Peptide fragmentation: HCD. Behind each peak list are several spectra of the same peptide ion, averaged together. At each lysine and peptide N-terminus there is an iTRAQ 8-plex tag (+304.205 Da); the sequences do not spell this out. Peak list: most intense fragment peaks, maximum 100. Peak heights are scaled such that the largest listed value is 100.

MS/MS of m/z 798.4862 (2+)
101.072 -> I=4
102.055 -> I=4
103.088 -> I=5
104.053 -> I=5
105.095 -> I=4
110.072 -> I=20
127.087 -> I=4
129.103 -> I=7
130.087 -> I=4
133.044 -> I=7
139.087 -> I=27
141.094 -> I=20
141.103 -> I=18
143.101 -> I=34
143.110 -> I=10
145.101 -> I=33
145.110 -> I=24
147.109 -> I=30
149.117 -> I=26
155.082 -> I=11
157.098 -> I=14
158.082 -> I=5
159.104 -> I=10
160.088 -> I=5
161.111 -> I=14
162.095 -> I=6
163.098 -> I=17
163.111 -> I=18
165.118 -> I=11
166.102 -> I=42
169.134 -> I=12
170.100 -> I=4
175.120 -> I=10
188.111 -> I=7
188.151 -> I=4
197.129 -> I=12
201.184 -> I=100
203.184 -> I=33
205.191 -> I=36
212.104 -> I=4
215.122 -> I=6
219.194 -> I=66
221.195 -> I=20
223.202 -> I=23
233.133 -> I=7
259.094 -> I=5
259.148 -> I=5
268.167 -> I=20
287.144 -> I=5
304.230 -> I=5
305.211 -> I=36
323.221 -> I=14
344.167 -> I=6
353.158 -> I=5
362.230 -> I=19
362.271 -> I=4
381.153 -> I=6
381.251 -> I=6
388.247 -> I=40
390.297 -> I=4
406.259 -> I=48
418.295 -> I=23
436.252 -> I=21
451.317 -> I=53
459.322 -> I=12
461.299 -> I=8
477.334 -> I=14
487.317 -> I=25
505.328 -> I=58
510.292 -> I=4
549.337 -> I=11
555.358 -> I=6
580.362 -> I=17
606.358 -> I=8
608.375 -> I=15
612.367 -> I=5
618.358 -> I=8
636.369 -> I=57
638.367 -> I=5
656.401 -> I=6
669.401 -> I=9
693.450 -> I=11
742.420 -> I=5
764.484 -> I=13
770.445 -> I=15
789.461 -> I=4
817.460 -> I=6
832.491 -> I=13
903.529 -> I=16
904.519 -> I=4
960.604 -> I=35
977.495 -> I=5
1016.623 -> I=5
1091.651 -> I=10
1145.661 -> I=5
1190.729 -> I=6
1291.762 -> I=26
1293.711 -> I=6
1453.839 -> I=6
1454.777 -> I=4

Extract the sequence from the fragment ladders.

The precursor sits at m/z 798.4862 with charge 2+, so the neutral mass is 1594.958 Da.

Here is the y series, read from the C-terminus and starting from water plus a proton (19.018):
y1 451.317: +432.299 = K(+304.21)
y2 580.362: +129.045 = E
y3 693.450: +113.088 = L/I
y4 764.484: +71.034 = A
y6 960.604: +196.120 = a gap that fits P + V (order open)
y7 1091.651: +131.047 = M
y8 1190.729: +99.078 = V
Between the last y ion and the whole peptide (MH+): 405.24 = T with the terminal +304.21

b series read N-terminus first; origin at a proton (1.007):
b1 406.259: +405.252 = T with the terminal +304.21
b2 505.328: +99.069 = V
b3 636.369: +131.041 = M
b5 832.491: +196.122 = a gap that fits P + V (order open)
b6 903.529: +71.038 = A
b7 1016.623: +113.094 = L/I
b8 1145.661: +129.038 = E
Last b ion to MH+ minus water: 432.29 = K(+304.21)

Together the steps give TVM[196.122 Da]ALEK, with each open stretch written as its mass. I and L are not distinguished.

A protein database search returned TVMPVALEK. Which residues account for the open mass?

The gap of 196.122 is PV, calculated 196.121.
Total: 1594.958 Da calculated, 1594.958 Da from the precursor.

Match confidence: 99%
Peak assignments: 102.06 imm E; 104.05 imm M; 268.17 internal PVA; 305.21 intact tag; 381.25 internal PVAL; 406.26 b1; 451.32 y1; 477.33 a2; 487.32 b2-H2O; 505.33 b2; 510.29 internal PVALE; 580.36 y2; 608.38 a3; 618.36 b3-H2O; 636.37 b3; 693.45 y3; 764.48 y4; 832.49 b5; 903.53 b6; 904.52 b6 M+1; 960.60 y6; 1016.62 b7; 1091.65 y7; 1145.66 b8; 1190.73 y8